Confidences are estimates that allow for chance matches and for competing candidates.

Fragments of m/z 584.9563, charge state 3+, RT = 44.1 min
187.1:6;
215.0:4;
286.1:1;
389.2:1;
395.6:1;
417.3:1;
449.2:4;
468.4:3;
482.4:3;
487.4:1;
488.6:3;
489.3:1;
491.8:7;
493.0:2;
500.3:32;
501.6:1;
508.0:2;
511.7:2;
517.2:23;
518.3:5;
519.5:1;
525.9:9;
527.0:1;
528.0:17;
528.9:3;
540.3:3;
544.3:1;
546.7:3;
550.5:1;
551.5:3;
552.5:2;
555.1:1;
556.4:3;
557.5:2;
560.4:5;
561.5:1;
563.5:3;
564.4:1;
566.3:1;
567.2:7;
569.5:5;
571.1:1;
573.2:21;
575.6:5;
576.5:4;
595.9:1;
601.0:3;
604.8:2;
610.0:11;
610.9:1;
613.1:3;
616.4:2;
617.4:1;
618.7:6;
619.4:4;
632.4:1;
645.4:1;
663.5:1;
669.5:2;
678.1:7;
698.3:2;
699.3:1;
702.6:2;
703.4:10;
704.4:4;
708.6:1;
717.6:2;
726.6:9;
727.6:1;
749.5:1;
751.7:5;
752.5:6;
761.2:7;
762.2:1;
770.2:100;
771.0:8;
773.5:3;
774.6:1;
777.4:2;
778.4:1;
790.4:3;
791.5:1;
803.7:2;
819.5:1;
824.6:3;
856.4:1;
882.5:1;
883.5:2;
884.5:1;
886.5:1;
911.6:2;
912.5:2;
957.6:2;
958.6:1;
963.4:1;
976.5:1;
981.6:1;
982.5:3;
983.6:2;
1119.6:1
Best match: DVSPHLQWSSVPDGTK 99%
Calculated mass: 1751.8479 Da
Error: -0.5 ppm
Share of listed intensity explained: 49%
Bonds covered: 8 of 15
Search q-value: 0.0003
Annotated peaks: 187.1 -> a2, 215.0 -> b2, 482.4 -> b8++, 500.3 -> y5-NH3, 517.2 -> y5, 525.9 -> b9++, 569.5 -> b10++, 616.4 -> y6, 678.1 -> y12++, 703.4 -> y7, 704.4 -> y7 iso1, 726.6 -> y13++, 770.2 -> y14++, 777.4 -> b7, 778.4 -> b7 iso1, 790.4 -> y8, 791.5 -> y8 iso1

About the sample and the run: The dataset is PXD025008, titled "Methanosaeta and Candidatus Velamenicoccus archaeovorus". Sample details: run type: fraction series; organism: Methanosaeta and Candidatus Velamenicoccus archaeovorus (enrichment culture); material: cells; medium: methanogenic medium with limonene as carbon source; fraction: gel slice 10. Cleavage enzyme: trypsin. Data were collected with CID fragmentation on LTQ Orbitrap Velos. The fragment scans are low resolution (about ±0.5 m/z).